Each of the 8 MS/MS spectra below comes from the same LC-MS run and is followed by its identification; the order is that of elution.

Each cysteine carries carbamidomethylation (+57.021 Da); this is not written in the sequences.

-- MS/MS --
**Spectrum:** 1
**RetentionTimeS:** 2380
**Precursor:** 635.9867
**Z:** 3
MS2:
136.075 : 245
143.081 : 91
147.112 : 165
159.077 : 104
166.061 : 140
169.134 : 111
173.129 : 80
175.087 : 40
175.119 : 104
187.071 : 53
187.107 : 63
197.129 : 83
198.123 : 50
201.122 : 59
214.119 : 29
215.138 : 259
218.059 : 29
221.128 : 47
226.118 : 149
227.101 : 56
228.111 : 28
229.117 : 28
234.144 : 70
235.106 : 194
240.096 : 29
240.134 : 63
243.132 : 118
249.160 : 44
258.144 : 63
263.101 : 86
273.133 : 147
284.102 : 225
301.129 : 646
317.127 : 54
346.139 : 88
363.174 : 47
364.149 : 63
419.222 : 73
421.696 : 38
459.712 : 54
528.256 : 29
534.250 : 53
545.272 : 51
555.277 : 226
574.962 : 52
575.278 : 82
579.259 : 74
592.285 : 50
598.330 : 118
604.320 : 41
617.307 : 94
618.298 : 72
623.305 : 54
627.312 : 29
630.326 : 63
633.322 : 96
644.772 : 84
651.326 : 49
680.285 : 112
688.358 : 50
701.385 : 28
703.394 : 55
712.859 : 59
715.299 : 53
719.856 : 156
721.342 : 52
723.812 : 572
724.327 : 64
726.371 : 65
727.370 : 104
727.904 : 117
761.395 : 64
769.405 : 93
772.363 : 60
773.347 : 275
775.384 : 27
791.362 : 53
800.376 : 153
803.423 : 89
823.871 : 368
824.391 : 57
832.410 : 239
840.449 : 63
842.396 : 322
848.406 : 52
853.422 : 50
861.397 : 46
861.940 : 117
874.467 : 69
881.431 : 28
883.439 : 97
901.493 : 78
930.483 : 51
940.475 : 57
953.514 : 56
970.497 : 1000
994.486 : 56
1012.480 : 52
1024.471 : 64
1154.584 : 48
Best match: IEPQHFVDHGIVDANSK
Reliability: 90%
Monoisotopic mass: 1904.9381 Da
Peak annotations:
147.11  y1
234.14  y2
419.22  y4
534.25  y5
633.32  y6
803.42  y8
940.48  y9
528.26  y10²⁺
1154.58  y11
651.33  y12²⁺
719.86  y13²⁺
832.41  y15²⁺
555.28  y15³⁺
243.13  b2
215.14  a2
Probably co-isolated: GCVLHISNLEK, 2+, precursor 635.34. Ions: b2 218.06, b3 317.13, y6 703.39, y7 840.45, b8 881.43

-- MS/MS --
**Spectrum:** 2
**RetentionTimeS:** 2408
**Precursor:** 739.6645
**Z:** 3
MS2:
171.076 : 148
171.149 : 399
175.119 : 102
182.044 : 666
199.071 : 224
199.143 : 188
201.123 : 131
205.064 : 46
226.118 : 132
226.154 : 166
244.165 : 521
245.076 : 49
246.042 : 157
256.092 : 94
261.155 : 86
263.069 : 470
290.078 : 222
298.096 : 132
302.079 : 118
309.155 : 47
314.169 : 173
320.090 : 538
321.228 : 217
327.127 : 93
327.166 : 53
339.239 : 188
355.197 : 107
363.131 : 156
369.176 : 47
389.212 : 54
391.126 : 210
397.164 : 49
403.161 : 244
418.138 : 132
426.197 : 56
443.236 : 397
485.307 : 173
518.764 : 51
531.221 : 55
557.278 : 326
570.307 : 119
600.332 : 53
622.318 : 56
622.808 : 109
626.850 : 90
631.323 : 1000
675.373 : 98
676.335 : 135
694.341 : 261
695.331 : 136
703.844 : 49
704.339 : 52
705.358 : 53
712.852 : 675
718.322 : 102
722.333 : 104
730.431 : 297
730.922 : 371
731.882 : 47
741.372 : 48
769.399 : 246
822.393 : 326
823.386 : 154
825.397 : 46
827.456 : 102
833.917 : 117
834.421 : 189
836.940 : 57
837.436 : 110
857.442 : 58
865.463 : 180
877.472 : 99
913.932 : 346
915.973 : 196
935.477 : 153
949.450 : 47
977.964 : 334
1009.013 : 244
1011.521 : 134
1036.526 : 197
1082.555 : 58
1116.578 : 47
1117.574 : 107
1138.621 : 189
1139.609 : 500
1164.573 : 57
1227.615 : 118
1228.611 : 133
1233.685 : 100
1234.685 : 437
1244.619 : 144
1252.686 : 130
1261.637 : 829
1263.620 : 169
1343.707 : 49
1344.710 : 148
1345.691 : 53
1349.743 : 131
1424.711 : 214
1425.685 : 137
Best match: DM(ox)GACEIYPQTIQHNPNGR
Reliability: 99%
Monoisotopic mass: 2215.9739 Da
Peak annotations:
175.12  y1
443.24  y4
557.28  y5
694.34  y6
822.39  y7
935.48  y8
1036.53  y9
518.76  y9²⁺
1164.57  y10
1261.64  y11
631.32  y11²⁺
1424.71  y12
712.85  y12²⁺
769.40  y13²⁺
833.92  y14²⁺
913.93  y15²⁺
949.45  y16²⁺
977.96  y17²⁺
263.07  b2
320.09  b3
391.13  b4
1244.62  y11-NH3
622.32  y11-H2O²⁺
622.81  y11-NH3²⁺
703.84  y12-H2O²⁺
704.34  y12-NH3²⁺
825.40  y14-NH3²⁺
199.07  b2-CH4SO
256.09  b3-CH4SO
302.08  b3-H2O
327.13  b4-CH4SO
363.13  a4
205.06  internal-M(ox)G
226.12  internal-PQ
290.08  internal-CE
309.16  internal-PQT-H2O
327.17  internal-PQT
403.16  internal-CEI
418.14  internal-GACE
834.42  y14²⁺+i

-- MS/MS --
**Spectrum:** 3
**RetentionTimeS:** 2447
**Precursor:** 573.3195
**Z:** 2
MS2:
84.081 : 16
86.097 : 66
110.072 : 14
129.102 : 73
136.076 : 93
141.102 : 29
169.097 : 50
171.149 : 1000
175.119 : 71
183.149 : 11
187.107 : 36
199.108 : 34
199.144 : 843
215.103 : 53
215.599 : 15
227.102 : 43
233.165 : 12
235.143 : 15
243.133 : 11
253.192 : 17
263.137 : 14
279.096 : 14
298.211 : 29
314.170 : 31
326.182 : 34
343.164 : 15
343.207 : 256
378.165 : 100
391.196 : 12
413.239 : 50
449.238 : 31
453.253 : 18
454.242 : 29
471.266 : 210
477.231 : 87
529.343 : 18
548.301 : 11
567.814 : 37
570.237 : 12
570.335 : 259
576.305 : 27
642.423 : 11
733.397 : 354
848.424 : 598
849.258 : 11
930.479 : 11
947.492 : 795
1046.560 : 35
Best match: VVVDYVQPAR
Reliability: 99%
Monoisotopic mass: 1144.6241 Da
Peak annotations:
175.12  y1
343.21  y3
471.27  y4
570.34  y5
733.40  y6
848.42  y7
947.49  y8
1046.56  y9
199.14  b2
298.21  b3
413.24  b4
576.31  b5
326.18  y3-NH3
453.25  y4-H2O
454.24  y4-NH3
171.15  a2
141.10  internal-PA-CO
169.10  internal-PA
187.11  internal-VD-CO
215.10  internal-VD
235.14  internal-YV-CO
263.14  internal-YV
279.10  internal-DY
314.17  internal-VVD
378.17  internal-VDY
391.20  internal-YVQ
477.23  internal-VVDY
136.08  immonium Y

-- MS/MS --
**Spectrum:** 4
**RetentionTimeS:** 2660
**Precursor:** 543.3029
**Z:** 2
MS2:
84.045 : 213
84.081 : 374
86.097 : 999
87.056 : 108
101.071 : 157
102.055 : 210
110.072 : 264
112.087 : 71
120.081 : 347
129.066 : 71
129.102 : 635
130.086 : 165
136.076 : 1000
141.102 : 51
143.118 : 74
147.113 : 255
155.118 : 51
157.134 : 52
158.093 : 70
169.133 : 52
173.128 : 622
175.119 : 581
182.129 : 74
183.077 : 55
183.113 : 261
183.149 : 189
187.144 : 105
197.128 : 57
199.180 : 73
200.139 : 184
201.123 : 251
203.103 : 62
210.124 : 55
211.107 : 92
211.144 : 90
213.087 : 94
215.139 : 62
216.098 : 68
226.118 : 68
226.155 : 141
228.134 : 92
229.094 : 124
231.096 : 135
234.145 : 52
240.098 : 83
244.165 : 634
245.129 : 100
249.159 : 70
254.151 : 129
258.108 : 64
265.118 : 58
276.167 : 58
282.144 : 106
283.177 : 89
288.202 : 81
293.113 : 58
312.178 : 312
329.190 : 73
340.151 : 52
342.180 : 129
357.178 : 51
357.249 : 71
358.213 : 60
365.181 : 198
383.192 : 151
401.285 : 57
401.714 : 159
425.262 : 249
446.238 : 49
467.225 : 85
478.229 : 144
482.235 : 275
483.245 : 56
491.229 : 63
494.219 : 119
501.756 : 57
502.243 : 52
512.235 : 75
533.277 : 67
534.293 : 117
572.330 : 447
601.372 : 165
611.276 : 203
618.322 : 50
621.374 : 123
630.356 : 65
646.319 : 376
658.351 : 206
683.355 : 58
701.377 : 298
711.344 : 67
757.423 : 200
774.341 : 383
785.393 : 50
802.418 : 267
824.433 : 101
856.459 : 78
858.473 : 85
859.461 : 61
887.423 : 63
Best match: QVEQPFIPK
Reliability: 99%
Monoisotopic mass: 1084.5917 Da
Peak annotations:
147.11  y1
244.17  y2
357.25  y3
601.37  y5
858.47  y7
228.13  b2
357.18  b3
129.10  y1-H2O
130.09  y1-NH3
226.16  y2-H2O
210.12  b2-H2O
211.11  b2-NH3
340.15  b3-NH3
467.23  b4-H2O
711.34  b6-H2O
824.43  b7-H2O
101.07  a1
200.14  a2
534.29  prec-H2O²⁺
358.21  internal-PFI
84.05  immonium E-H2O
84.08  immonium K-NH3
86.10  immonium L/I
102.06  immonium E
120.08  immonium F
Probably co-isolated: KADYPAPIYESYGR, 3+, precursor 543.93. Ions: y1 175.12, b4 478.23, y4 482.24, y5 611.28, b6 646.32, y6 774.34, b8 856.46, y7 887.42

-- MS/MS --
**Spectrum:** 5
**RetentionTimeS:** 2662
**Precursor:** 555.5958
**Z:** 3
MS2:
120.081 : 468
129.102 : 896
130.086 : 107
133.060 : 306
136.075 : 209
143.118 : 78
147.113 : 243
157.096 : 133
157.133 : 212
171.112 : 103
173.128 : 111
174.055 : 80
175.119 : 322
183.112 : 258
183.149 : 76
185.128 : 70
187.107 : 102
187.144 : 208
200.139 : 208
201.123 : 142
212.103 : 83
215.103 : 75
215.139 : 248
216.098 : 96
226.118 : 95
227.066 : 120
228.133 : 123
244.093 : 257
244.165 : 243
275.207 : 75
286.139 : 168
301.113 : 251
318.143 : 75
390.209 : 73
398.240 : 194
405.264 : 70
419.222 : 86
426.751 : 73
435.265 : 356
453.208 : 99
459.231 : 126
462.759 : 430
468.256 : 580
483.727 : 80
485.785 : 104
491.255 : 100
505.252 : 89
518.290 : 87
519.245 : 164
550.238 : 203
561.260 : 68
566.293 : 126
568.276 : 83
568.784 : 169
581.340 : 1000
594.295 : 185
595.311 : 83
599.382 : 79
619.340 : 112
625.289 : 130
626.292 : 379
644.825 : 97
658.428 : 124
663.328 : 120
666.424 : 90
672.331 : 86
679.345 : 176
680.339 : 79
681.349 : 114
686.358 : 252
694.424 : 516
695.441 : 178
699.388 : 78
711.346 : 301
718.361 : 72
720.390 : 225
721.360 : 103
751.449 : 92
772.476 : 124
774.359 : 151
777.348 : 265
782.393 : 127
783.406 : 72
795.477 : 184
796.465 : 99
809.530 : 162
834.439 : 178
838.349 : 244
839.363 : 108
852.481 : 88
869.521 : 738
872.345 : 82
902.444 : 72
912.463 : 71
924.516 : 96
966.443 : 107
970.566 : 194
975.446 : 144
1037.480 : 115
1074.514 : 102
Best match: DQGIDVAKDAM(ox)AMQR
Reliability: 95%
Monoisotopic mass: 1663.7658 Da
Peak annotations:
175.12  y1
505.25  y4
838.35  y7
966.44  y8
483.73  y8²⁺
1037.48  y9
519.25  y9²⁺
568.78  y10²⁺
626.29  y11²⁺
711.35  y13²⁺
244.09  b2
301.11  b3
774.36  y7-CH4SO
902.44  y8-CH4SO
594.30  y11-CH4SO²⁺
679.35  y13-CH4SO²⁺
227.07  b2-NH3
216.10  a2
Probably co-isolated: RVPDIITPNGLNVKK, 3+, precursor 555.33. Ions: y1 147.11, y2 275.21, b4 468.26, b5 581.34, b6 694.42, y8 869.52, y9 970.57

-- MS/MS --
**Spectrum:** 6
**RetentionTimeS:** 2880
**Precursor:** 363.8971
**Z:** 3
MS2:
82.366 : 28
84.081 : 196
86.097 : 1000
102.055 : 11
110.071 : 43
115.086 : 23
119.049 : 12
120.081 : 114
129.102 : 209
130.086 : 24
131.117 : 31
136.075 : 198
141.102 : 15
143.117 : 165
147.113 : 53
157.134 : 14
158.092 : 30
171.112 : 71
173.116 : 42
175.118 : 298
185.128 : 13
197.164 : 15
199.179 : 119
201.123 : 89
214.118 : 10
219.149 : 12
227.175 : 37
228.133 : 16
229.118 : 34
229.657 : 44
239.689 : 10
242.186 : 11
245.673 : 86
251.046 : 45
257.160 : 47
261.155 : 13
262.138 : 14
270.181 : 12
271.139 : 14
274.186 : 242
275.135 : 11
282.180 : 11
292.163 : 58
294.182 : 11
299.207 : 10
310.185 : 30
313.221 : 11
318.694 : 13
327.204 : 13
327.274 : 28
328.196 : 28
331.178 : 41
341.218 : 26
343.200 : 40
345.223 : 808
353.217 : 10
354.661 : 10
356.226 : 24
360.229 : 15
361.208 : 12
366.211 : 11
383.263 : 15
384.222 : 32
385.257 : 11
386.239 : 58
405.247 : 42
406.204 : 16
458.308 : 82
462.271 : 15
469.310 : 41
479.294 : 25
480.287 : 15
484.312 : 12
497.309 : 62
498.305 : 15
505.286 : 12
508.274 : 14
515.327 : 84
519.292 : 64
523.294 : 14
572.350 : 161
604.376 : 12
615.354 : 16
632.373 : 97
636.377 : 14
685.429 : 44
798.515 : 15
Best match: YKLIGGLAVR
Reliability: 99%
Monoisotopic mass: 1088.6706 Da
Peak annotations:
175.12  y1
274.19  y2
345.22  y3
173.12  y3²⁺
458.31  y4
229.66  y4²⁺
515.33  y5
572.35  y6
685.43  y7
798.52  y8
292.16  b2
405.25  b3
632.37  b6
158.09  y1-NH3
257.16  y2-NH3
328.20  y3-NH3
498.31  y5-NH3
275.14  b2-NH3
604.38  a6
143.12  internal-IG-CO
157.13  internal-LA-CO
171.11  internal-IG
185.13  internal-LA
199.18  internal-LI-CO
227.18  internal-LI
228.13  internal-IGG
242.19  internal-KL
341.22  internal-LIGG
84.08  immonium K-NH3
86.10  immonium L/I
136.08  immonium Y

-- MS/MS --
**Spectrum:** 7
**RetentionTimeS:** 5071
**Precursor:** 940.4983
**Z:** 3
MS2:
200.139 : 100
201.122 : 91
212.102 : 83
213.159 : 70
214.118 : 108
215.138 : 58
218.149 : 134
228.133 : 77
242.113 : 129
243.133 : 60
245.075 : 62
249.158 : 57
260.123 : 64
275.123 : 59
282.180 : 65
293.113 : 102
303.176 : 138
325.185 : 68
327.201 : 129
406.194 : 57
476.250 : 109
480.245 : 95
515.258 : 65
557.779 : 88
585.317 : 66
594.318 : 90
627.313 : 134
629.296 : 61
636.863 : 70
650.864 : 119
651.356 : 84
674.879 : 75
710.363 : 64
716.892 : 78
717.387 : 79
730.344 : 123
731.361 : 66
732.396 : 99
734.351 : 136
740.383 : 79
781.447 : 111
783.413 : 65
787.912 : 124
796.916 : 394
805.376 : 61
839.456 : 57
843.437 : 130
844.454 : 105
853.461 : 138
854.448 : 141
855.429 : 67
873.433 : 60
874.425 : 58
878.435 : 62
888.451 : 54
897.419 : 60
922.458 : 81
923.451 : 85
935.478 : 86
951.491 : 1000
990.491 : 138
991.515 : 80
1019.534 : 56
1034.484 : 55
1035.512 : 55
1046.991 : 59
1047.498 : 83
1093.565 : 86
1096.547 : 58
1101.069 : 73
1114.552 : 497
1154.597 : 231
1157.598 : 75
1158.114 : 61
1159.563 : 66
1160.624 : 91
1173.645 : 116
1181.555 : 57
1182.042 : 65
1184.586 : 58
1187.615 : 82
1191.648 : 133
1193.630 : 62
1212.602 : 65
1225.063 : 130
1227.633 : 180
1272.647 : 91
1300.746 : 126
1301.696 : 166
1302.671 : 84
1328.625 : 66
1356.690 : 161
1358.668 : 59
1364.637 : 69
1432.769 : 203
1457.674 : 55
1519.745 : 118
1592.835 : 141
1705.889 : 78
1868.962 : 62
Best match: EDTKYIRLPAIYEIYPNLFFDAK
Reliability: 99%
Monoisotopic mass: 2818.4582 Da
Peak annotations:
218.15  y2
480.25  y4
627.31  y5
740.38  y6
854.45  y7
951.49  y8
476.25  y8²⁺
1114.55  y9
557.78  y9²⁺
1227.63  y10
1356.69  y11
1519.75  y12
1173.65  y19²⁺
245.08  b2
1019.53  b8
594.32  b10²⁺
650.86  b11²⁺
732.40  b12²⁺
1592.84  b13
796.92  b13²⁺
1705.89  b14
853.46  b14²⁺
1868.96  b15
200.14  y2-H2O
201.12  y2-NH3
1096.55  y9-H2O
843.44  y14-H2O²⁺
888.45  b7-H2O
585.32  b10-H2O²⁺
787.91  b13-H2O²⁺
844.45  b14-H2O²⁺
212.10  internal-PN
215.14  internal-EI-CO
228.13  internal-NL
243.13  internal-EI
282.18  internal-LPA
293.11  internal-YE
325.19  internal-PNL
406.19  internal-IYE
734.35  internal-PNLFFD

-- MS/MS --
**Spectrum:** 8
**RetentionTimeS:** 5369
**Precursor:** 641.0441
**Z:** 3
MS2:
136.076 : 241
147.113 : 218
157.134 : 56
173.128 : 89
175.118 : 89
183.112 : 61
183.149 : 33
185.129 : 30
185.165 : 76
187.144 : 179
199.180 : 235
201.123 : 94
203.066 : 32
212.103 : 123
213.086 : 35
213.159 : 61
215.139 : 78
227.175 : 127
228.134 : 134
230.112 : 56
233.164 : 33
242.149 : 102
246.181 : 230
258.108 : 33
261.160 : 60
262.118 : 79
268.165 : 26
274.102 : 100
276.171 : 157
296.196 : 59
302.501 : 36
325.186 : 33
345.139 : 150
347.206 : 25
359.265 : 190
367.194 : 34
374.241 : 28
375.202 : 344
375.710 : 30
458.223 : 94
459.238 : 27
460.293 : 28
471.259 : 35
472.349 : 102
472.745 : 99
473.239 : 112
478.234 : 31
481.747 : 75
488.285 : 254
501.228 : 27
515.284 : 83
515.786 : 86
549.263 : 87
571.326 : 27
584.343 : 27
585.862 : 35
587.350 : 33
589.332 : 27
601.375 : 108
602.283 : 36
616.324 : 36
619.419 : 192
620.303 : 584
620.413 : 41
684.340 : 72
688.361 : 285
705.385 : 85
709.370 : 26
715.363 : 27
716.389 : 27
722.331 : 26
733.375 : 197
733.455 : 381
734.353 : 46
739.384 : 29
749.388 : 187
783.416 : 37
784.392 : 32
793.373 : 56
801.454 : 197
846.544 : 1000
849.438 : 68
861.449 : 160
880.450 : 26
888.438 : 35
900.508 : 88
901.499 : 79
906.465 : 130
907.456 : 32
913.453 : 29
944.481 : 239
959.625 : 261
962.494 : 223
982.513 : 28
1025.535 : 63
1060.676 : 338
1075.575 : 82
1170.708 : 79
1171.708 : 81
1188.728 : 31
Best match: FKSDAALQTILNFLIVK
Reliability: 99%
Monoisotopic mass: 1920.1084 Da
Peak annotations:
147.11  y1
246.18  y2
359.27  y3
472.35  y4
619.42  y5
733.46  y6
846.54  y7
959.63  y8
1060.68  y9
1188.73  y10
276.17  b2
478.23  b4
549.26  b5
620.30  b6
733.38  b7
367.19  b7²⁺
861.45  b8
962.49  b9
481.75  b9²⁺
1075.58  b10
1170.71  y10-H2O
1171.71  y10-NH3
585.86  y10-H2O²⁺
602.28  b6-H2O
944.48  b9-H2O
472.75  b9-H2O²⁺
473.24  b9-NH3²⁺
716.39  b13-H2O²⁺
157.13  internal-AL-CO
185.13  internal-AL
185.17  internal-IV-CO
187.14  internal-TI-CO
199.18  internal-IL-CO
203.07  internal-SD
212.10  internal-QT-H2O
213.16  internal-IV
215.14  internal-TI
227.18  internal-IL
228.13  internal-LN
230.11  internal-QT
233.16  internal-FL-CO
242.15  internal-LQ
258.11  internal-DAA
261.16  internal-FL
262.12  internal-NF
274.10  internal-SDA
345.14  internal-SDAA
374.24  internal-FLI
375.20  internal-LNF
488.29  internal-ILNF

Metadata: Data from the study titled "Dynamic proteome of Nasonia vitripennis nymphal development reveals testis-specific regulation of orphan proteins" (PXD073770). The analysed material came from Nasonia vitripennis. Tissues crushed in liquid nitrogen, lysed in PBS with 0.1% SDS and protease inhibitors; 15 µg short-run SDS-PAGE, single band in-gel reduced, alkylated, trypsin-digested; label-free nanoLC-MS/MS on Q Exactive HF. The enzyme used for digestion was trypsin. The peptides were measured on Q Exactive HF.